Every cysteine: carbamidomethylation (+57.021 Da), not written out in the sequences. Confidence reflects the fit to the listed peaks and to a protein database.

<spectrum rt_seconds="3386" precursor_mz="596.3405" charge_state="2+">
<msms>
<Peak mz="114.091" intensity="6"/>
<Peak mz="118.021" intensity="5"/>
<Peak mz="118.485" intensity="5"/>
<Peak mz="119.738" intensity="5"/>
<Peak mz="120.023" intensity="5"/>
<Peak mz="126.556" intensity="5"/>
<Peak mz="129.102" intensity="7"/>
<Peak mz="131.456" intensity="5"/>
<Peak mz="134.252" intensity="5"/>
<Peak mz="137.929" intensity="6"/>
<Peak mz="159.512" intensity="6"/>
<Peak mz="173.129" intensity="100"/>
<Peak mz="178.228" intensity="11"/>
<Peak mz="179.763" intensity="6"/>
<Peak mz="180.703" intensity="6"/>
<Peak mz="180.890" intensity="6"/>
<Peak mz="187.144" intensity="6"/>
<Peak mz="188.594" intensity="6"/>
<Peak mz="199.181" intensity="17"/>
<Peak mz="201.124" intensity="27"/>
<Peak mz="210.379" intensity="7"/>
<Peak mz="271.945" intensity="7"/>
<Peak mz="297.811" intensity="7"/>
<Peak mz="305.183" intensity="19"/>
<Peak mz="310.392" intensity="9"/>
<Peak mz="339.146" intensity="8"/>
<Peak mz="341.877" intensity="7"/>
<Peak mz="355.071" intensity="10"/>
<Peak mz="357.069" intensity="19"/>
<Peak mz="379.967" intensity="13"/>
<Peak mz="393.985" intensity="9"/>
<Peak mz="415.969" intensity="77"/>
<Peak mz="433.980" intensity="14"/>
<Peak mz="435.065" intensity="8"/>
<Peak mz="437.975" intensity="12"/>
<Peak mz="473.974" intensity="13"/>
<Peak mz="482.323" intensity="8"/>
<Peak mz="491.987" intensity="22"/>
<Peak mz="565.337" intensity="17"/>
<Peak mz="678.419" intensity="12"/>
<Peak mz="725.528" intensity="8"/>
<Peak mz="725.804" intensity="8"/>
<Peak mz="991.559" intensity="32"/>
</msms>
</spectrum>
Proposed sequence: SIANQIFITGK
Probability correct: 90%
Mods: none
Theoretical neutral mass: 1190.6659 Da
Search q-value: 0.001
Protein match: Spindle pole body protein, putative (PBANKA_0402100, A0A509ADS7)
Observed mass: 1190.666 Da
Residues whose order the peaks leave open: S1-I2, A3-Q5, F7-I8, T9-K11
Explained peaks: 129.102 y1-H2O; 173.129 a2; 201.124 b2; 305.183 y3; 565.337 y5; 678.419 y6; 991.559 y9

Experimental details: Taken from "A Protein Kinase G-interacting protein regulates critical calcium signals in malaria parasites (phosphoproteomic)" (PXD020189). Species: Plasmodium berghei ANKA. The study examines how the cGMP-dependent protein kinase PKG controls calcium signals in malaria parasites through its partner protein ICM1. Phosphoproteomic analysis in Plasmodium berghei gametocytes maps a densely phosphorylated ICM1 region whose phosphorylation depends on PKG activity. Sample details: strain: ANKA. The protease here was trypsin. Which instrument? Orbitrap Fusion Lumos.